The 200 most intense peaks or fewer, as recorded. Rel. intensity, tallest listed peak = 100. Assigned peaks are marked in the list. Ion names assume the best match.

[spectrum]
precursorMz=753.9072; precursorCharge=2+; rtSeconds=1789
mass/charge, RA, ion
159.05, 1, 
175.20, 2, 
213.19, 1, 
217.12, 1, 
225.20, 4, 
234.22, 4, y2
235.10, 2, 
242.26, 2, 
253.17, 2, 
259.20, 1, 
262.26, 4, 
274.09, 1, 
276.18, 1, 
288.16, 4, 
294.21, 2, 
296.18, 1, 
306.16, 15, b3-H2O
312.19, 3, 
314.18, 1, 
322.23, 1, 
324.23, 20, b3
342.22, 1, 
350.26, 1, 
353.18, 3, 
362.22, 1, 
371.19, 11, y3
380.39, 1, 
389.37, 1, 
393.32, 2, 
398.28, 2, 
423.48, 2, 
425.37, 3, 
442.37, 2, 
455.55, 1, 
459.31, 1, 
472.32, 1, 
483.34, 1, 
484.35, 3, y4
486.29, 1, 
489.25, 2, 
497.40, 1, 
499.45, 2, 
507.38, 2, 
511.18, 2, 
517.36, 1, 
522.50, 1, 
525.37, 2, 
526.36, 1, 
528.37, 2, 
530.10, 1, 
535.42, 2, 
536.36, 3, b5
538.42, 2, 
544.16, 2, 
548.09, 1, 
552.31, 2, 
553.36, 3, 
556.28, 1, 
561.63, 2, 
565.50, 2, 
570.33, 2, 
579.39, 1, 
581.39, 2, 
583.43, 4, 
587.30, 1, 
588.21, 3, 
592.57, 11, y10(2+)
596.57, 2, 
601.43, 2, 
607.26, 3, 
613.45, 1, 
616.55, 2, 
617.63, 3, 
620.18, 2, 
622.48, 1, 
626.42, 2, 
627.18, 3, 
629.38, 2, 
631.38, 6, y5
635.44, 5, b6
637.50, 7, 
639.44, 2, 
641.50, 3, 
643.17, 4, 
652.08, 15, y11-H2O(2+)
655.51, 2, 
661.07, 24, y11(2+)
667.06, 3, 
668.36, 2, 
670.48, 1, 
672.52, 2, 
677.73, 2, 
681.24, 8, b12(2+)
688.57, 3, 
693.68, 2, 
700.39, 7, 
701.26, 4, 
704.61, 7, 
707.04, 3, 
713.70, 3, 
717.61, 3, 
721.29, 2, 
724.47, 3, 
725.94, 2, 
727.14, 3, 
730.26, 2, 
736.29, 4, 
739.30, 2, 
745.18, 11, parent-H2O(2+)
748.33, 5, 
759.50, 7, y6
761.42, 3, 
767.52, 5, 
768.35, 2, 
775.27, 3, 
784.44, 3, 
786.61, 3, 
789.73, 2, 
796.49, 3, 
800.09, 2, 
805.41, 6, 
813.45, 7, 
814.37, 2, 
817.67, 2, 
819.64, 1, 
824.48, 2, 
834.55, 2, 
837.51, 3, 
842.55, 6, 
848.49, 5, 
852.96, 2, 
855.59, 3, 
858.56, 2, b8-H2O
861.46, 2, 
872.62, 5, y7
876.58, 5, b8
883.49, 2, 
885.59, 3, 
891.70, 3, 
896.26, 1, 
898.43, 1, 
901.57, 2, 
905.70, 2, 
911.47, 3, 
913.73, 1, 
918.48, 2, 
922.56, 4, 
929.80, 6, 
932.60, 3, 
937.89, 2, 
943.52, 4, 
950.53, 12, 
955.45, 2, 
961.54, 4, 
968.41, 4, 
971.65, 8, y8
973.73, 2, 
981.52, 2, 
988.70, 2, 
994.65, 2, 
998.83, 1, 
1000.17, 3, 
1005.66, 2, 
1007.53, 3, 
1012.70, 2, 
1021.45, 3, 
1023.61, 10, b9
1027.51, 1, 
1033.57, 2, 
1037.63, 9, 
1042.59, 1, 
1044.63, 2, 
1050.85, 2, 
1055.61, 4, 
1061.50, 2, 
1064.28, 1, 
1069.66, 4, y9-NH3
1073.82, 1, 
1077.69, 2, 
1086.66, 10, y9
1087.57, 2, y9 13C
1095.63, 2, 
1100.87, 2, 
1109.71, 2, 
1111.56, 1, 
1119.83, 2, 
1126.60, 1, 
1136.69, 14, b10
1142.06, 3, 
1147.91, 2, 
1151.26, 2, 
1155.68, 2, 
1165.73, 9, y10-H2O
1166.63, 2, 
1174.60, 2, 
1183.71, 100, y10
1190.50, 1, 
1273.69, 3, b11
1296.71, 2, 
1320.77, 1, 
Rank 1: VSHPDVIQFIHSK
Confidence: secure, 99%
Alternative assignments: -
Formula: C69H107N19O19 | Monoisotopic mass: 1505.7991 Da | Share of listed intensity explained: 42% | Bond coverage: 11 of 12

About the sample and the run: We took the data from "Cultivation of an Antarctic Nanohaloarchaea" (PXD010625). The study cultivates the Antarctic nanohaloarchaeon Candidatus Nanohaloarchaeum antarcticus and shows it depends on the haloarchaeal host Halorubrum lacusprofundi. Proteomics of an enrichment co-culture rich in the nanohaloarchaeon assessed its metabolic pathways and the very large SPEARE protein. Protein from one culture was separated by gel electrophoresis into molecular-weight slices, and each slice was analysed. Experimental condition: run type: fraction series; organism: Candidatus Nanohaloarchaeum antarcticus with Halorubrum lacusprofundi (enrichment co-culture); material: cells (whole cell protein extract); extract: SDS-PAGE gel slice, in-gel trypsin digest; fraction: gel slice 95-175 kDa. Proteolysis: trypsin. MS instrument: Orbitrap Fusion Lumos. The fragment scans are low resolution (about ±0.5 m/z).